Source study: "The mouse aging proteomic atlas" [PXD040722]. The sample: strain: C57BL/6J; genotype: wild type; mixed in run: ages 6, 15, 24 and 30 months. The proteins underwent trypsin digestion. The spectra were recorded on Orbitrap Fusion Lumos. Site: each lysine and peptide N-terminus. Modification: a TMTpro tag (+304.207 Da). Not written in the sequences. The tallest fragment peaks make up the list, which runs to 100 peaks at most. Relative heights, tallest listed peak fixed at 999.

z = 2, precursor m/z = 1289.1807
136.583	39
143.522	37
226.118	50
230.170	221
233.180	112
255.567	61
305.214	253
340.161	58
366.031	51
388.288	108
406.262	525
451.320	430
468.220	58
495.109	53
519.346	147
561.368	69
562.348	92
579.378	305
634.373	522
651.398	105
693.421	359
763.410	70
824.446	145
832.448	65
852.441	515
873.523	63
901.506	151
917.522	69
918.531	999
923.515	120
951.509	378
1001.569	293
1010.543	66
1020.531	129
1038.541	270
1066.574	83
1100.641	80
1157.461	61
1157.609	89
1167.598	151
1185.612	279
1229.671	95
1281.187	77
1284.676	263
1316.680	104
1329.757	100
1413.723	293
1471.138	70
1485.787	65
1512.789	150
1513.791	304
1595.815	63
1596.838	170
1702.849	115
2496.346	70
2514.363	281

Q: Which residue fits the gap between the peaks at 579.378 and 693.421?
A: The distance between the peaks is 114.043, which fits the residue mass of asparagine (N), 114.043.

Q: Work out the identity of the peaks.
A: 451.32: y1, 579.38: y2, 693.42: y3, 918.53: y5, 406.26: b1, 519.35: b2, 634.37: b3, 852.44: b4, 951.51: b5, 1038.54: b6, 1185.61: b7, 1284.68: b8, 1413.72: b9, 1512.79: b10, 561.37: y2-H2O, 562.35: y2-NH3, 901.51: y5-NH3, 1001.57: y6-CH4SO, 1100.64: y7-CH4SO, 1020.53: b6-H2O, 1167.60: b7-H2O, 824.45: a4, 923.52: a5, 1010.54: a6, 1157.61: a7, 226.12: PQ internal, 340.16: PQN internal, 468.22: PQNQ internal, 305.21: whole tag

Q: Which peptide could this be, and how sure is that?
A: TIDW(+31.99)VSFVEVM(+15.99)PQNQK
Certainty: 90%
Runners-up: none

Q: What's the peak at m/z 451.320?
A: m/z 451.320 is assigned as y1, that is, the last residue (K), charge 1+.

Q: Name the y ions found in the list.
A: y1, y2, y3 and y5.